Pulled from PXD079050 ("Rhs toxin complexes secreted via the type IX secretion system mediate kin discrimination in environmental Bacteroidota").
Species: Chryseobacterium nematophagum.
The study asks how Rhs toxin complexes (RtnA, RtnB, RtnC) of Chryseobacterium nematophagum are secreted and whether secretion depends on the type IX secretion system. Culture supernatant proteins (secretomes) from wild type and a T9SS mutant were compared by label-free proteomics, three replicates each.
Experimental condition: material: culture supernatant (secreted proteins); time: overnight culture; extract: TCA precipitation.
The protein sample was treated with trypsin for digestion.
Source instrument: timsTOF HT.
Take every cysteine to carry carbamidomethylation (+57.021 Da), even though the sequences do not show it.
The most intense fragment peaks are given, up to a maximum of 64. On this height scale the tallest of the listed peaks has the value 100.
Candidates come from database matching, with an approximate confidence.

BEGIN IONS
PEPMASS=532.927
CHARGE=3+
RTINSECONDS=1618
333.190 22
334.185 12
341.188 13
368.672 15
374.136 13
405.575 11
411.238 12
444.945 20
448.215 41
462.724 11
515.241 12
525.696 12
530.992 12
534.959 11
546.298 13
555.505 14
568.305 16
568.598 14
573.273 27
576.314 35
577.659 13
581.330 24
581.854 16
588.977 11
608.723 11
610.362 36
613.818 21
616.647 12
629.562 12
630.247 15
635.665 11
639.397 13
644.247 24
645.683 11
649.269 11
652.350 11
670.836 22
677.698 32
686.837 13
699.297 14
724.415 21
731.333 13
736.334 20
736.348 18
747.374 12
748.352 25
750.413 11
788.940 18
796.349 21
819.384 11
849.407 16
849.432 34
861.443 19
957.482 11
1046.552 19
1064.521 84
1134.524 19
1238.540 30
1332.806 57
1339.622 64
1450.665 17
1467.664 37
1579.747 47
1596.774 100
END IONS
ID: KEN[+0.9840]FEVLCKDGTR
Est. probability: 0.90
Elemental formula: C67H109N19O24S
Monoisotopic mass: 1595.7614 Da
Bonds covered: 6 of 12
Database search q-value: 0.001
Protein's organism: Bos taurus
Annotation: 333.19 y3 +GTR, 448.22 y4 +D, 576.31 y5 +K, 736.33 y6 +C, 368.67 y6^2+, 849.43 y7 +L, 1339.62 y11, 748.35 b6, 861.44 b7 +L, 1450.67 y12-18, 731.33 b6-17, 1596.77 prec